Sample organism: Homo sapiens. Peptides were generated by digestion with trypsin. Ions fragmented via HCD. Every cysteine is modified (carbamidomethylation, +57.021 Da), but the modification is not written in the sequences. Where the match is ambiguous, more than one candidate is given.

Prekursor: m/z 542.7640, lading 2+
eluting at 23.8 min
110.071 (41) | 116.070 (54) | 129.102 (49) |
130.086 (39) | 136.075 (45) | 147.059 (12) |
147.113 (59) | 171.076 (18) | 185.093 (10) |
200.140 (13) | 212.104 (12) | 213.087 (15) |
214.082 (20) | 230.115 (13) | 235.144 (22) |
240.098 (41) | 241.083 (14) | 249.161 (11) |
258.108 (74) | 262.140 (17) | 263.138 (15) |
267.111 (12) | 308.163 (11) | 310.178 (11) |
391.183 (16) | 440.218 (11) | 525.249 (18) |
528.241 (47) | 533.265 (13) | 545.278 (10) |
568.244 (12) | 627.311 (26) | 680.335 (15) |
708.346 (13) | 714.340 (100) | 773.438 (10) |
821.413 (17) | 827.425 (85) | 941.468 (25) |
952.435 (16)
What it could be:
1. (+42.01)-TNLSVHEDK	99%
Modified residues: acetylation on the N-terminus
Formula: C45H73N13O18
Calculated mass: 1083.5197 Da
Precursor error: -5.7 ppm
Order not shown by the fragments: none
Explained peaks:
imm(H) 110.071
a1 116.070
y1-H2O 129.102
y1-NH3 130.086
y1 147.113
a2 230.115
b2-H2O 240.098
b2-NH3 241.083
b2 258.108
y2 262.140
y3 391.183
b4-H2O 440.218
y4 528.241
y5 627.311
y6 714.340
y7 827.425
y8 941.468